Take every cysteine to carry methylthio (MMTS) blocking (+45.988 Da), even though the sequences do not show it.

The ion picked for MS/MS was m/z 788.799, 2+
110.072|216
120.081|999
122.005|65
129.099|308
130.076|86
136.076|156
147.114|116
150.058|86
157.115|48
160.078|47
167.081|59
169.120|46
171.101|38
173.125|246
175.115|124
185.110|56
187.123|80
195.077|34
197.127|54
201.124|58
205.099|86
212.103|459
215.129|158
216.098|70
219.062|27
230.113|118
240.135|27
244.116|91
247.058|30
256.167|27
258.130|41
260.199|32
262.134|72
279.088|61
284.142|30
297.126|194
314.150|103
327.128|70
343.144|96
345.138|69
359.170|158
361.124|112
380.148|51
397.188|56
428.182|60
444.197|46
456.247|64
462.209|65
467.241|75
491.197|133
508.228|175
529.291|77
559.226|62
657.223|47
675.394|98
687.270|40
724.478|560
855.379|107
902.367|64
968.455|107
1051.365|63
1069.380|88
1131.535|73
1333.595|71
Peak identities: 150.058: y1 | 297.126: y2 | 508.228: y4 | 657.223: y5 | 462.209: b4 | 1069.380: b9 | 491.197: y4-NH3 | 343.144: b3-H2O | 444.197: b4-H2O | 559.226: b5-H2O | 687.270: b6-H2O | 902.367: b8-H2O | 1051.365: b9-H2O | 205.099: a2 | 359.170: internal-PNF | 120.081: F immonium
Candidate sequences:
1. MTQTDQTNCPNFM [0.90]
Modifications: only the fixed ones | Molecular formula: C62H97N17O23S4 | Monoisotopic mass: 1575.5826 Da | Explained intensity: 33% | Cleavages seen: 5 of 12 | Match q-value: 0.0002 | Order not fixed by the main ion series: M1-T4, D5-N8, P10-N11

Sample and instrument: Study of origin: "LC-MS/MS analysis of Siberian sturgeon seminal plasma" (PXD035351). The origin of the sample is Acipenser baerii. Proteomic characterisation of seminal plasma from mature male Siberian sturgeon after hormone-induced spermiation, combining gel-free LC-MS/MS with 2DE and blue native/SDS-PAGE. There are no experimental groups; six males were sampled and each sample was acquired over several MS1 scan ranges. Recorded for this sample: material: seminal plasma; treatment: LH-RH injection. Protein digestion was performed with trypsin. The peptides were measured on Orbitrap Exploris 480.